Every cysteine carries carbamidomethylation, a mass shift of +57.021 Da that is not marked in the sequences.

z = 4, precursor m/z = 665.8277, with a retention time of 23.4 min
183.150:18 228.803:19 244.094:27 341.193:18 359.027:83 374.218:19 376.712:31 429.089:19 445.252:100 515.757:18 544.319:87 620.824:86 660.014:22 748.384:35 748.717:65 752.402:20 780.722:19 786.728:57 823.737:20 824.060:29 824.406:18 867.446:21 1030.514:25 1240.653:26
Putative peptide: SSQDSSDQDLKKTPLYDAHVAAGAR [90%]
Modified residues: none
Mass error: -0.8 ppm
Bond coverage: 10 of 24
Measured neutral mass: 2659.282 Da
Order not shown by the fragments: S1-Q3, S5-T13, P14-L15, A22-R25
Interpreted peaks: 244.094 int QD; 341.193 y7++; 374.218 y4; 376.712 y8++; 445.252 y5; 515.757 y10++; 544.319 y6; 620.824 y12++; 748.384 y21+++; 748.717 y21+++ M+1; 786.728 y22+++; 867.446 y9; 1030.514 y10; 1240.653 y12

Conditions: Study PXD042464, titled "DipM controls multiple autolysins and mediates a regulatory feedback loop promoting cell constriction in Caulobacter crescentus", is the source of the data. Species of origin: Caulobacter vibrioides. Experimental condition: strain: NA1000 derivative; material: cells; extract: anti-FLAG co-immunoprecipitation after formaldehyde crosslinking. Cleaved with trypsin. Setup: Q Exactive Plus, HCD.